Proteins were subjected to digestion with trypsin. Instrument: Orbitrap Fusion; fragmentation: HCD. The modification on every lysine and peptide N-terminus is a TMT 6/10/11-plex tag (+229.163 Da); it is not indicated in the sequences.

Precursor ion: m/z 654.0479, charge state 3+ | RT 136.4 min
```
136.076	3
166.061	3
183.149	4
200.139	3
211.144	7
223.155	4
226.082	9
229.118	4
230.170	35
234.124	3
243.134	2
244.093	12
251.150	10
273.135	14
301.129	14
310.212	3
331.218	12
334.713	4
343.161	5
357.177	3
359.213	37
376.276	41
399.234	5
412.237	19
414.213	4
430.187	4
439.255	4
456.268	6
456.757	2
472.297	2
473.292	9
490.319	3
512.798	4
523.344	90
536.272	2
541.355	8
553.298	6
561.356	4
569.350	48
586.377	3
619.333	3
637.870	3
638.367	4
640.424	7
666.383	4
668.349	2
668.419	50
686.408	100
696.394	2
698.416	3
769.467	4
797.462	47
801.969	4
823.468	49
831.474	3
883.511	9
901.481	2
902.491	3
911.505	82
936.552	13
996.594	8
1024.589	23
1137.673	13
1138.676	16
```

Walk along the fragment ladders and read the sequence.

A neutral mass of 1959.122 Da follows from the precursor at m/z 654.0479 with charge 3+.

The y ions, taken from the C-terminus, build up from water plus a proton (19.018):
y1 376.276: +357.258 = K(+229.16)
y2 523.344: +147.068 = F
y3 686.408: +163.064 = Y
y4 823.468: +137.060 = H
y5 936.552: +113.084 = L/I
Final y -> MH+: 1023.58 = a gap (residues unknown)

Here is the b series, read from the N-terminus and starting from a proton (1.007):
b1 359.213: +358.206 = E with the terminal +229.16
b2 456.268: +97.055 = P
b3 569.350: +113.082 = L/I
b4 668.419: +99.069 = V
b5 797.462: +129.043 = E
b6 911.505: +114.043 = N
b7 1024.589: +113.084 = L/I
b8 1137.673: +113.084 = L/I

We match the spectrum to EPLVENILHYFK, calculated mass 1959.124 Da. The mass differences alone cannot distinguish L from I.

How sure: firm, 99%
Fragment assignments: 686.408 y3 | 523.344 y2 | 911.505 b6 | 668.419 b4 | 823.468 y4 | 569.350 b3 | 797.462 b5 | 376.276 y1 | 359.213 b1 | 230.170 tag ion | 1024.589 b7 | 412.237 y4^2+ | 1138.676 b8 13C | 273.135 HY-CO internal | 301.129 HY internal | 1137.673 b8 | 936.552 y5 | 331.218 a1 | 244.093 EN internal | 251.150 LH internal | 226.082 EN-H2O internal | 883.511 a6 | 541.355 a3 | 996.594 a7 | 640.424 a4 | 211.144 PL internal | 553.298 PLVEN internal | 456.268 b2 | 343.161 VEN internal | 223.155 LH-CO internal | 229.118 VE internal | 666.383 PLVENI internal | 638.367 b9^2+ 13C | 414.213 LHY internal | 439.255 PLVE internal | 769.467 a5 | 183.149 PL-CO internal | 310.212 PLV internal | 136.076 Y immonium | 357.177 ENI internal | 637.870 b9^2+ | 696.394 y9^2+